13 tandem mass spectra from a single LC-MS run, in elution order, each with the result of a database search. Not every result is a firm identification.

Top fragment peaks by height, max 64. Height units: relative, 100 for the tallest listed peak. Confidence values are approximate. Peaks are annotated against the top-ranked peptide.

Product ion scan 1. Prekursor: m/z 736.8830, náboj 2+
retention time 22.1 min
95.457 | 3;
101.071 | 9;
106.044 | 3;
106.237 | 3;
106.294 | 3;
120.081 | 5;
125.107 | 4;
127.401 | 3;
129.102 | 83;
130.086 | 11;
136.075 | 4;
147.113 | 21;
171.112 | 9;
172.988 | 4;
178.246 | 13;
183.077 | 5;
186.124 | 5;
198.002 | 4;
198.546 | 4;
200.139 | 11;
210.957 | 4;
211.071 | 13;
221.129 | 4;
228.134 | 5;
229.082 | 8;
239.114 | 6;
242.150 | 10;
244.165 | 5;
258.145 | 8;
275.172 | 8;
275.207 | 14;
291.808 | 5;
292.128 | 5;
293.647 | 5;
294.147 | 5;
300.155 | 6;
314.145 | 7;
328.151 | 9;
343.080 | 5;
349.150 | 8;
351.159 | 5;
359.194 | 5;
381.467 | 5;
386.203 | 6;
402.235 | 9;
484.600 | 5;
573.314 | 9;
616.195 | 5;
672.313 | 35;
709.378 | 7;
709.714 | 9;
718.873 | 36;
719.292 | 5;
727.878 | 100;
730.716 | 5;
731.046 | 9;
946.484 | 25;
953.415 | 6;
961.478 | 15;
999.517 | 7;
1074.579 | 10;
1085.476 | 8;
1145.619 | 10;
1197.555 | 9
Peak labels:
147.11	y1
275.21	y2
946.48	y8
1074.58	y9
1145.62	y10
573.31	y10++
229.08	b2
328.15	b3
1085.48	b10
129.10	y1-H2O
130.09	y1-NH3
211.07	b2-H2O
953.42	b9-H2O
300.16	a3
727.88	precursor-H2O++
228.13	int. GVA
Assignment: [Acetyl]-EGVAKDEAENLKK
P(correct): 0.60
Neutral mass: 1471.751 Da

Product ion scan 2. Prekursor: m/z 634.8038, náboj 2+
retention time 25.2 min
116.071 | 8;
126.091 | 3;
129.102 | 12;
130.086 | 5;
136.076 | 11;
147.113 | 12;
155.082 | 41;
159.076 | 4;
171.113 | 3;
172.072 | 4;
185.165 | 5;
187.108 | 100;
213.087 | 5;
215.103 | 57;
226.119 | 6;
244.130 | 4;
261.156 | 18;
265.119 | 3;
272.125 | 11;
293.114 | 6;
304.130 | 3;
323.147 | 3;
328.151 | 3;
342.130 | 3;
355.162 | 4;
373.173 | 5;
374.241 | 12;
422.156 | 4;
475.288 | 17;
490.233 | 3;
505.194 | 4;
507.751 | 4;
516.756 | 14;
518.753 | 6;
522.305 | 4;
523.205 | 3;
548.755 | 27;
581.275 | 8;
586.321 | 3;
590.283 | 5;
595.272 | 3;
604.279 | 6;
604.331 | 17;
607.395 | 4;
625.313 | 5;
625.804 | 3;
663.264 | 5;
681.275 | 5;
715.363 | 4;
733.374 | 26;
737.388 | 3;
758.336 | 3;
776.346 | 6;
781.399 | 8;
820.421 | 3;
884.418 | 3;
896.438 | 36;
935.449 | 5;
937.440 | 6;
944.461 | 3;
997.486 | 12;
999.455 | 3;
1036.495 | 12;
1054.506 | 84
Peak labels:
147.11	y1
261.16	y2
374.24	y3
475.29	y4
604.33	y5
733.37	y6
896.44	y7
997.49	y8
1054.51	y9
215.10	b2
272.13	b3
373.17	b4
129.10	y1-H2O
130.09	y1-NH3
586.32	y5-H2O
715.36	y6-H2O
1036.50	y9-H2O
518.75	y9-H2O++
590.28	y10-H2O++
355.16	b4-H2O
187.11	a2
244.13	a3
625.80	precursor-H2O++
159.08	int. GT
265.12	int. TY
293.11	int. YE
422.16	int. YEE
523.21	int. TYEE
136.08	immonium Y
Assignment: AE[Methyl]GTYEETLNK
P(correct): 0.90
PTMs: methylation on E2 | Bonds covered: 9 of 10 | Neutral mass: 1267.593 Da

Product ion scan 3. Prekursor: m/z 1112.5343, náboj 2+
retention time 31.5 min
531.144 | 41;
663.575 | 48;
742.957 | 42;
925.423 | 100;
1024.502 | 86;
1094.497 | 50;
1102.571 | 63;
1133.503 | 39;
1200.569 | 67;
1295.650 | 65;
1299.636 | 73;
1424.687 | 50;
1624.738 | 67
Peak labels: no assignments
Assignment: unidentified
Neutral mass: 2223.054 Da

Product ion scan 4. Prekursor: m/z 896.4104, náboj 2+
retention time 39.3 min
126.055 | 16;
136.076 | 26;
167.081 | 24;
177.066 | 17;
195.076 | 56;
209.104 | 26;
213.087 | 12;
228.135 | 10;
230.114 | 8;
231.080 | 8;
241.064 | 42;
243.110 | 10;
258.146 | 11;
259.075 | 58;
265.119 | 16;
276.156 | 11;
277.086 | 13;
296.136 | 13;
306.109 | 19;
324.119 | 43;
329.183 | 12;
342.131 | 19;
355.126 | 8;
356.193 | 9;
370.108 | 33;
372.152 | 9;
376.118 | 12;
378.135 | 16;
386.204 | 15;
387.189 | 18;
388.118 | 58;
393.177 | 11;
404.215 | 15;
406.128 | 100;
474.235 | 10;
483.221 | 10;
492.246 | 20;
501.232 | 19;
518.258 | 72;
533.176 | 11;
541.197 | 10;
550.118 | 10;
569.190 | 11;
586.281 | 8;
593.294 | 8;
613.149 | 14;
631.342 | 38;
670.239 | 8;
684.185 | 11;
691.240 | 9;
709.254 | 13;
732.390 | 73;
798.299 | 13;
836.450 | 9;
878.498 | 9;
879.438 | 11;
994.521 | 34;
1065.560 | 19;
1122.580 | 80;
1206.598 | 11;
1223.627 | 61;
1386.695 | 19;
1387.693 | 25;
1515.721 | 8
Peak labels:
276.16	y2
404.22	y3
518.26	y4
631.34	y5
732.39	y6
994.52	y8
1065.56	y9
1122.58	y10
1223.63	y11
1386.70	y12
1515.72	y13
277.09	b2
406.13	b3
569.19	b4
670.24	b5
798.30	b7
258.15	y2-H2O
386.20	y3-H2O
387.19	y3-NH3
501.23	y4-NH3
1206.60	y11-NH3
213.09	b2-CH4SO
259.08	b2-H2O
342.13	b3-CH4SO
388.12	b3-H2O
709.25	b6-H2O
378.14	a3
541.20	a4
228.14	int. LN
230.11	int. TGA
243.11	int. NQ
265.12	int. YT
329.18	int. TLN
356.19	int. LNQ
372.15	int. NQE
393.18	int. YTGA
492.25	int. YTLN
136.08	immonium Y
1387.69	y12 iso1
Assignment: [Acetyl]-M[Oxidation]SEYTGAVYTLNQEK
P(correct): 0.85
PTMs: acetylation on the N-terminus and oxidation on M1 | Bonds covered: 11 of 14 | Neutral mass: 1790.806 Da

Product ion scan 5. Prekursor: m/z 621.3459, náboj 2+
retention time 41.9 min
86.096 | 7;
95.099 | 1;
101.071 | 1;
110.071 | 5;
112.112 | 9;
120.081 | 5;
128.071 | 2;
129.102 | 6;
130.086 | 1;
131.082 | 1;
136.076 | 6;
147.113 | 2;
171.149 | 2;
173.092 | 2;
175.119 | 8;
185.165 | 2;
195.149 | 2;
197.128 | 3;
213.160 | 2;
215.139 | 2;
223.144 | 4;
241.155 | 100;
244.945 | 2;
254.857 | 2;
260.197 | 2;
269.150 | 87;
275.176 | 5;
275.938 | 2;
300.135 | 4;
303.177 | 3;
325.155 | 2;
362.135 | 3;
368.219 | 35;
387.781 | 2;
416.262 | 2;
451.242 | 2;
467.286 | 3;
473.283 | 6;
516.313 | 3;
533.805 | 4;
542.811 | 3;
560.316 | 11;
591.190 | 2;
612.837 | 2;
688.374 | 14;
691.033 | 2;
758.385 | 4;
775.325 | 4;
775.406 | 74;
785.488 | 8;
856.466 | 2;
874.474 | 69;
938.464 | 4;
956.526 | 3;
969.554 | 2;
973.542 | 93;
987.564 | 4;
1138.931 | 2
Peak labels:
175.12	y1
303.18	y2
416.26	y3
473.28	y4
560.32	y5
688.37	y6
775.41	y7
874.47	y8
973.54	y9
269.15	b2
368.22	b3
467.29	b4
758.39	y7-NH3
856.47	y8-H2O
128.07	a1
241.16	a2
612.84	precursor-NH3++
185.17	int. IV-CO
213.16	int. IV
86.10	immonium L/I
101.07	immonium Q
Assignment: [Delta:H(2)C(2)]-EIVVSQSGIQR
P(correct): 0.85
PTMs: an acetaldehyde adduct on the N-terminus | Bonds covered: 9 of 10 | Neutral mass: 1240.677 Da

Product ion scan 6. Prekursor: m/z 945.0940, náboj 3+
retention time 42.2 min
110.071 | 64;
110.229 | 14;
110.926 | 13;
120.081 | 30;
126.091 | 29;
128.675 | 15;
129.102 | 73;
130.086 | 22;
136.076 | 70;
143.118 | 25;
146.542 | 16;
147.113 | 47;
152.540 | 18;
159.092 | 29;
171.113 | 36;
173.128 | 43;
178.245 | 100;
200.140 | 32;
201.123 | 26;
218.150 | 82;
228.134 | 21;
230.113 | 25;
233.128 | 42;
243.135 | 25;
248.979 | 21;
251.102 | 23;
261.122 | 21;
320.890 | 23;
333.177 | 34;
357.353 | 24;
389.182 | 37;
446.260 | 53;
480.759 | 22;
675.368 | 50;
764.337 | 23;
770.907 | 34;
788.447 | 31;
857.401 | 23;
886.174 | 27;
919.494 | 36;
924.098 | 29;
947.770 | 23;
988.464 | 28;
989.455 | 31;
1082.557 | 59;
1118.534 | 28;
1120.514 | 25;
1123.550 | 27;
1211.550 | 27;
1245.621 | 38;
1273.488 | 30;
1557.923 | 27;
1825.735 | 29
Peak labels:
147.11	y1
218.15	y2
333.18	y3
446.26	y4
675.37	y6
788.45	y7
919.49	y8
1082.56	y9
1245.62	y10
857.40	y14++
171.11	b1
989.46	b8
129.10	y1-H2O
130.09	y1-NH3
200.14	y2-H2O
201.12	y2-NH3
143.12	a1
230.11	int. TQ
243.14	int. EL
110.07	immonium H
136.08	immonium Y
Assignment: [Acetyl]-KVM[Oxidation]SELQDMDESHYYMITQLDAK
P(correct): 0.80
Runners-up: [Acetyl]-KVMSELQDM[Oxidation]DESHYYMITQLDAK (0.10)
The site of the modification is ambiguous.
Neutral mass: 2832.260 Da

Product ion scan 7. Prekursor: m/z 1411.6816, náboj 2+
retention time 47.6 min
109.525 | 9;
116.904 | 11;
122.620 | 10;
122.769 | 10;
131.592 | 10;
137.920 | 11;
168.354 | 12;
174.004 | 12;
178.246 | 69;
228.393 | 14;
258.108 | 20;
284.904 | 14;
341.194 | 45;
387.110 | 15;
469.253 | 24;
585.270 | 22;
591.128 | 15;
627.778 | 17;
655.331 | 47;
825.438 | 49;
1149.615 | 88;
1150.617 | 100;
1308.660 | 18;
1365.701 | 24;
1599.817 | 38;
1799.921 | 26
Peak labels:
341.19	y3
469.25	y4
655.33	y5
825.44	y7
1149.62	y10
1365.70	y12
1599.82	y14
1799.92	y16
585.27	b6-H2O
258.11	int. EQ
1150.62	y10 iso1
Assignment: EMVGSVEQYSLSFSQ[Deamidated]PNLGIWQHGK
P(correct): 0.55
Runners-up: EMVGSVEQYSLSFSQPN[Deamidated]LGIWQHGK (0.30)
The site of the modification is ambiguous.
Neutral mass: 2821.349 Da

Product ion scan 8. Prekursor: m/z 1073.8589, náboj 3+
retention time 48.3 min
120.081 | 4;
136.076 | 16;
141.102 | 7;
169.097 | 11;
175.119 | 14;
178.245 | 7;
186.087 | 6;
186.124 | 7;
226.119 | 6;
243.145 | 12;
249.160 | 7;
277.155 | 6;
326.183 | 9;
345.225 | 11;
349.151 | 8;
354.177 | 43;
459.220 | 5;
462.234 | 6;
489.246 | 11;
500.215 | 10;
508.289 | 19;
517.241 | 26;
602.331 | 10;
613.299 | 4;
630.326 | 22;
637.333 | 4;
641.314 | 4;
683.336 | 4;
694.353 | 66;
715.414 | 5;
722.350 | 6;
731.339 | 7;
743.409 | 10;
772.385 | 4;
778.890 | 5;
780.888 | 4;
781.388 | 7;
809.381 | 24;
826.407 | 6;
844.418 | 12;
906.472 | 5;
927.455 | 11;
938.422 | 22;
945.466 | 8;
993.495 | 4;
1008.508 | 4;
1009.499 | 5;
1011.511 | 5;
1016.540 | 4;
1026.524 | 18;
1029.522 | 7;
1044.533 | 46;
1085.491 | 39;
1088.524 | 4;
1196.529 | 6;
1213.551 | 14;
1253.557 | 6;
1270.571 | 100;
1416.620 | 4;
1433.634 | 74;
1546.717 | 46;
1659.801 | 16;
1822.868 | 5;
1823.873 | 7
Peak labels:
175.12	y1
345.23	y3
508.29	y4
637.33	y5
694.35	y6
809.38	y7
938.42	y8
1085.49	y9
1213.55	y10
1270.57	y11
1433.63	y12
1546.72	y13
1659.80	y14
1822.87	y15
1088.52	y19++
459.22	b4
731.34	b7
844.42	b8
945.47	b9
1044.53	b10
780.89	b15++
1196.53	y10-NH3
1416.62	y12-NH3
826.41	b8-H2O
927.46	b9-H2O
1026.52	b10-H2O
1016.54	a10
141.10	int. PA-CO
169.10	int. PA
186.09	int. GQ
226.12	int. PAG
249.16	int. YI-CO
277.16	int. YI
349.15	int. GQY
354.18	int. PAGQ
462.23	int. GQYI
517.24	int. PAGQY
630.33	int. PAGQYI
120.08	immonium F
136.08	immonium Y
781.39	b15++ iso1
1823.87	y15 iso1
Assignment: GTK[Carboxymethyl]NGNTITVPAGQYILYGQFEDGEYGIR
P(correct): 0.70
Neutral mass: 3218.555 Da

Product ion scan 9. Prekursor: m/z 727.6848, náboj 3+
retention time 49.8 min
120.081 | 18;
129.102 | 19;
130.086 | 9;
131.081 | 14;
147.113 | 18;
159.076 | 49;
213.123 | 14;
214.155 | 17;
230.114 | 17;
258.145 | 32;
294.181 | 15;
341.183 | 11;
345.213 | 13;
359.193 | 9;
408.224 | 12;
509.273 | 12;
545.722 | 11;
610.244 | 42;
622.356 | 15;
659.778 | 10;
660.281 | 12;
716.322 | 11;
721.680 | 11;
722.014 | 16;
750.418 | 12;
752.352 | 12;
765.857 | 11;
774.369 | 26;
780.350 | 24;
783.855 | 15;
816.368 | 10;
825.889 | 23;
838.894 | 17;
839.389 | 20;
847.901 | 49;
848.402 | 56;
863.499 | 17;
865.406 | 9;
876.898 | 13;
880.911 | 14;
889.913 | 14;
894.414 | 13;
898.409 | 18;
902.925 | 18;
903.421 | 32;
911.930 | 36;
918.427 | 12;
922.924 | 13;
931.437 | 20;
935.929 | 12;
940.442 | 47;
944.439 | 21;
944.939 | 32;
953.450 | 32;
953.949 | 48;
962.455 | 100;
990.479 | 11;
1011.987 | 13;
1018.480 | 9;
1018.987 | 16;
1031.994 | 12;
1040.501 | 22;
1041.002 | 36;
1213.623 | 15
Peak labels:
147.11	y1
294.18	y2
408.22	y3
509.27	y4
622.36	y5
750.42	y6
863.50	y7
774.37	y13++
847.90	y14++
911.93	y15++
962.46	y16++
1011.99	y17++
1040.50	y18++
159.08	b2
258.15	b3
359.19	b4
129.10	y1-H2O
130.09	y1-NH3
765.86	y13-NH3++
838.89	y14-H2O++
839.39	y14-NH3++
902.93	y15-H2O++
903.42	y15-NH3++
953.45	y16-H2O++
953.95	y16-NH3++
1031.99	y18-NH3++
341.18	b4-H2O
131.08	a2
721.68	precursor-H2O+++
722.01	precursor-NH3+++
230.11	int. TQ
120.08	immonium F
848.40	y14++ iso1
1041.00	y18++ iso1
Assignment: TGVTQFTSTEEVLQLTNFK + a calcium ion in place of two protons (+37.947 Da) (site open)
P(correct): 0.90
Neutral mass: 2180.033 Da

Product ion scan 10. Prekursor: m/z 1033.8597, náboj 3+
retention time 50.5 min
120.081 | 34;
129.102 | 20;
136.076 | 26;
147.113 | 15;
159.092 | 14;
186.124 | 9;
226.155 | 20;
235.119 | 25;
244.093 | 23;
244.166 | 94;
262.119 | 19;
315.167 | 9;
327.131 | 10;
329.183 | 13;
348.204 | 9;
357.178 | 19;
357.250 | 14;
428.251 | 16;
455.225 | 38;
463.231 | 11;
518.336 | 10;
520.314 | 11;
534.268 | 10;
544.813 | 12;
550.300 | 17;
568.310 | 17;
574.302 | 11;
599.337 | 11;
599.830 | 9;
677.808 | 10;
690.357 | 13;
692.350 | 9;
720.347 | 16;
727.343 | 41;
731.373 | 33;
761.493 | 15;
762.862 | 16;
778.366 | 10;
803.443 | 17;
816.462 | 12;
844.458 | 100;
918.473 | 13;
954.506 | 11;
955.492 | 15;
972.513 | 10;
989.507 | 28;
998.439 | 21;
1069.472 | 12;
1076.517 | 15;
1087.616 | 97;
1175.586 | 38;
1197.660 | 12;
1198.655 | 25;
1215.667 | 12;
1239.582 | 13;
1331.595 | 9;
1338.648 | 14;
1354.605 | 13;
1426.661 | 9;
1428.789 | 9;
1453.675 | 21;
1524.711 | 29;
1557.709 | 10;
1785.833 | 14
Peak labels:
147.11	y1
244.17	y2
357.25	y3
520.31	y4
761.49	y6
1087.62	y9
1215.67	y10
1428.79	y12
690.36	b7
803.44	b8
918.47	b9
989.51	b10
1175.59	b11
1338.65	b12
1453.68	b13
727.34	b13++
1524.71	b14
762.86	b14++
1785.83	b16
129.10	y1-H2O
226.16	y2-H2O
1197.66	y10-H2O
1198.66	y10-NH3
599.34	y10-H2O++
599.83	y10-NH3++
235.12	int. PH
244.09	int. N[Deamidated]GA
262.12	int. FN
327.13	int. PND
348.20	int. LPH
357.18	int. N[Deamidated]GAL
455.23	int. PNDK
463.23	int. PHID
518.34	int. KLYL
534.27	int. PHIDA
568.31	int. PNDKL
720.35	int. PHIDAW
731.37	int. PNDKLY
120.08	immonium F
136.08	immonium Y
159.09	immonium W
Assignment: VN[Deamidated]GALPHIDAWYDAFNVQPNDKLYLPK
P(correct): 0.95
PTMs: deamidation on N2 | Bonds covered: 17 of 26 | Neutral mass: 3098.557 Da

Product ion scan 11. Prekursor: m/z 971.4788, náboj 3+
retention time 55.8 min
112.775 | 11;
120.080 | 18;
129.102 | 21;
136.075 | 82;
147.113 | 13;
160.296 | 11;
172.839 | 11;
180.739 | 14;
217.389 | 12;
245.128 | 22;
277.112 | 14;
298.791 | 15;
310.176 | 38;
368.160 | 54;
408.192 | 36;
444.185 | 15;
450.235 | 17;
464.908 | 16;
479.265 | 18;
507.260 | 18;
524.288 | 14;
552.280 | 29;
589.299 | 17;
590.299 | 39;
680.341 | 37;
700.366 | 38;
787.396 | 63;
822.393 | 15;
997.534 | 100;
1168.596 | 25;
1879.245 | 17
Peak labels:
147.11	y1
310.18	y2
700.37	y6
787.40	y7
997.53	y9
1168.60	y11
368.16	b3
552.28	b5
680.34	b6
129.10	y1-H2O
524.29	a5
245.13	int. PF
408.19	int. PFY
507.26	int. PFYV
589.30	int. PLSGSF
120.08	immonium F
136.08	immonium Y
Assignment: FGYLAQPFYVTVDN[Deamidated]QGNPLSGSFVYK
P(correct): 0.45
Runners-up: FGYLAQPFYVTVDNQGNPLSGSFVYK selected as M+1 (0.30); FGYLAQPFYVTVDNQ[Deamidated]GNPLSGSFVYK (0.15)
A deamidated peptide is hard to tell from a heavier isotope of the unmodified one.
Neutral mass: 2911.415 Da

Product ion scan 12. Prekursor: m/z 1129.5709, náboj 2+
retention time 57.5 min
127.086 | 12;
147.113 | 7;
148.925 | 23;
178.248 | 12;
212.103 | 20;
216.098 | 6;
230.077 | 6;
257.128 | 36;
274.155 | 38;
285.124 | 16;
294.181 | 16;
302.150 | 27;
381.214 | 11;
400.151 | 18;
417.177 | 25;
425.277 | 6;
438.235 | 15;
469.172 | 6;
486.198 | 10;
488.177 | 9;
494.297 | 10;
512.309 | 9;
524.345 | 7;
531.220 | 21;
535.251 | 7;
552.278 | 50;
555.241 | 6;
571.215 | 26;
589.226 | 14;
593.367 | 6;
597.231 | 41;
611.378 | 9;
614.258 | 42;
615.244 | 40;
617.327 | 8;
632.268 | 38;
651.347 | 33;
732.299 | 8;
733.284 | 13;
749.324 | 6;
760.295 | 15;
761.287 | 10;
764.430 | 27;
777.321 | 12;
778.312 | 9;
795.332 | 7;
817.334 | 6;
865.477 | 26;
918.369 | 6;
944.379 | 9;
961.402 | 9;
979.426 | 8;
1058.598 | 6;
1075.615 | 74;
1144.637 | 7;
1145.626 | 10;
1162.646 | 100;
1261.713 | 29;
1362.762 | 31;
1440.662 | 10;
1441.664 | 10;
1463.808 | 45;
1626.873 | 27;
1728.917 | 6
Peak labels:
147.11	y1
294.18	y2
381.21	y3
438.24	y4
552.28	y5
651.35	y6
764.43	y7
865.48	y8
1075.62	y10
1162.65	y11
1261.71	y12
1362.76	y13
1463.81	y14
1626.87	y15
302.15	b2
417.18	b3
531.22	b4
632.27	b5
795.33	b6
535.25	y5-NH3
1144.64	y11-H2O
1145.63	y11-NH3
285.12	b2-NH3
400.15	b3-NH3
614.26	b5-H2O
615.24	b5-NH3
777.32	b6-H2O
127.09	a1
274.16	a2
216.10	int. NT
230.08	int. DN
425.28	int. PLTL
524.35	int. PLTLV
Assignment: [Delta:H(2)C(2)]-QFDNTYTTVSPLTLVNGSFK
P(correct): 0.90
PTMs: an acetaldehyde adduct on the N-terminus | Bonds covered: 17 of 19 | Neutral mass: 2257.127 Da

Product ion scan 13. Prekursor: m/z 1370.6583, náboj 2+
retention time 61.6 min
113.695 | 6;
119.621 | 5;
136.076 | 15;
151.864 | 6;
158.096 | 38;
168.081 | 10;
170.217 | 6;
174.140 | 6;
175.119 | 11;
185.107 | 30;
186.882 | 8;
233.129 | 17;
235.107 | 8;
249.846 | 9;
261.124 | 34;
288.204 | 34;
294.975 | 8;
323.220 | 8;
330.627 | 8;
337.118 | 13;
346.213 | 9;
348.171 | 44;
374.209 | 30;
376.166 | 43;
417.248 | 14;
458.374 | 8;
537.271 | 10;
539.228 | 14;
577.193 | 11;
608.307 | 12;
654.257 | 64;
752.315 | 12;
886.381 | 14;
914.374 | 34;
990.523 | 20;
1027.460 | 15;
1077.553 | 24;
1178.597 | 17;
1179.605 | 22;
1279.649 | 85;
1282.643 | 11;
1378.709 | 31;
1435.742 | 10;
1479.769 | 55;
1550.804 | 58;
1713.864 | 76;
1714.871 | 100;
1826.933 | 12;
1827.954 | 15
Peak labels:
175.12	y1
288.20	y2
417.25	y3
990.52	y9
1077.55	y10
1178.60	y11
1279.65	y12
1378.71	y13
1479.77	y14
1550.80	y15
1713.86	y16
1826.93	y17
376.17	b2
539.23	b3
654.26	b4
914.37	b6
1027.46	b7
185.11	a1
348.17	a2
886.38	a6
233.13	int. PY-CO
235.11	int. YA
261.12	int. PY
374.21	int. PYI
537.27	int. PYIY
608.31	int. PYIYA
136.08	immonium Y
1179.61	y11 iso1
1714.87	y16 iso1
Assignment: [Delta:H(2)C(2)]-WYYDPYIYATVTTSSTGQTVELR
P(correct): 0.90
PTMs: an acetaldehyde adduct on the N-terminus | Bonds covered: 15 of 22 | Neutral mass: 2739.302 Da

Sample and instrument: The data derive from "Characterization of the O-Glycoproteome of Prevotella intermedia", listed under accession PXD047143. The biological material was derived from Prevotella intermedia ATCC 25611 = DSM 20706. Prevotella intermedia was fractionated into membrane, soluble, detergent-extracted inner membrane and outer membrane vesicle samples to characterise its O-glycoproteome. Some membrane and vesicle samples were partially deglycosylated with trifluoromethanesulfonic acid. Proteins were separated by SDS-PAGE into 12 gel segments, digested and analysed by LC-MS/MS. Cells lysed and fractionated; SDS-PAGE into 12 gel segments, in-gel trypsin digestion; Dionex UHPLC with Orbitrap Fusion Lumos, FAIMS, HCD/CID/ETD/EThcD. Digestion: trypsin. The mass spectrometer used for acquisition was Orbitrap Fusion Lumos.